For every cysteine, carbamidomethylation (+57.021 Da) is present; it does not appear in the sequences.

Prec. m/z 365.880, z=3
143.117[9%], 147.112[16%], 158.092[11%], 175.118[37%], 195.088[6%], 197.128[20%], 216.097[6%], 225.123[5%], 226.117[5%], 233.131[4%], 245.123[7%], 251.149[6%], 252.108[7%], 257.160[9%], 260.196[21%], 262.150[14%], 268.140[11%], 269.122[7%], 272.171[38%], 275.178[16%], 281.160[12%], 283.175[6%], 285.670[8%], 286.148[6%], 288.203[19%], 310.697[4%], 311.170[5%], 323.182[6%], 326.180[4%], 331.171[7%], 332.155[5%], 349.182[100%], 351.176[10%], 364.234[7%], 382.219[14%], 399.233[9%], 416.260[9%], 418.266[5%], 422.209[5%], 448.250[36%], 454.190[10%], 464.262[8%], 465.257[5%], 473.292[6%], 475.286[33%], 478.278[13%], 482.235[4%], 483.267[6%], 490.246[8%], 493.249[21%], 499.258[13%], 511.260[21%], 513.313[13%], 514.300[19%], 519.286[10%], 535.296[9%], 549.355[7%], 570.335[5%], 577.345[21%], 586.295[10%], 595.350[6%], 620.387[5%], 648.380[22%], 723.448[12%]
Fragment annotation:
- y1 +R, 175.118
- y2 +S, 262.150
- y3 +S, 349.182
- y4 +V, 448.250
- y5 +A, 519.286
- b3 +LLH, 364.234
- b5 +GG, 478.278
- b6 +V, 577.345
- b7 +A, 648.380
- y1-NH3, 158.092
- y2-NH3, 245.123
- y3-H2O, 331.171
- y3-NH3, 332.155
- a7, 620.387
- internal HGG, 252.108
- internal HGGV, 351.176
Interpretation: LLHGGVAVSSR
Estimated confidence: confident, 99%
Competing matches: none
Modifications: none; Molecular formula: C47H82N16O14; Explained intensity: 38%; Bonds covered: 7 of 10; Protein: Phosphatidylinositol 4-kinase beta (PI4KB, Q9UBF8); Protein's organism: Homo sapiens; Precursor neutral mass: 1094.618 Da; Stretches of unproven order: L1-H3

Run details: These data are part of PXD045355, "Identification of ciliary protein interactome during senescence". Source species: Homo sapiens. Sample conditions: strain: RPTEC/TERT1; material: renal proximal tubular epithelial cells; genotype: APEX2 only; extract: streptavidin enrichment of biotinylated proteins. The protease here was trypsin. The experiment used Q Exactive as its mass spectrometer.